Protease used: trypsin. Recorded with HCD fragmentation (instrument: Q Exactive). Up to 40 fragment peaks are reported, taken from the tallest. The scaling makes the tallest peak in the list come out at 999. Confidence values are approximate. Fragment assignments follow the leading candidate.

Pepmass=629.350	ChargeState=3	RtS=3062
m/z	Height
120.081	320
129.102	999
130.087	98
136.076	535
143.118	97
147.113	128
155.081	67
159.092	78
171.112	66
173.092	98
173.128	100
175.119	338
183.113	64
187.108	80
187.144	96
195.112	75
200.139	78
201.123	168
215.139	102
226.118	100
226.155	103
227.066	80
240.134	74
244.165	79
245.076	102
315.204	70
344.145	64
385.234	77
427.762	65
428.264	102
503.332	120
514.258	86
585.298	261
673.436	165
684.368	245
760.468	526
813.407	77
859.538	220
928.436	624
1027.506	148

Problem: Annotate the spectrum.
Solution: 175.119 = y1 | 503.332 = y4 | 673.436 = y6 | 760.468 = y7 | 859.538 = y8 | 514.258 = b4 | 585.298 = b5 | 684.368 = b6 | 813.407 = b7 | 928.436 = b8 | 1027.506 = b9 | 200.139 = y3-NH3(2+) | 120.081 = b2-NH3(2+) | 143.118 = internal AV-CO | 171.112 = internal AV | 173.128 = internal LS-CO | 183.113 = internal LS-H2O | 187.108 = internal VS | 201.123 = internal LS | 227.066 = internal ED-H2O | 245.076 = internal ED | 344.145 = internal VED

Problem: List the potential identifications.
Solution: RVEEAVEDVVSGLSLKR
Probability correct: 99%
Could also be: none in contention

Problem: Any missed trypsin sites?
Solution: 2, namely after R1 and K16.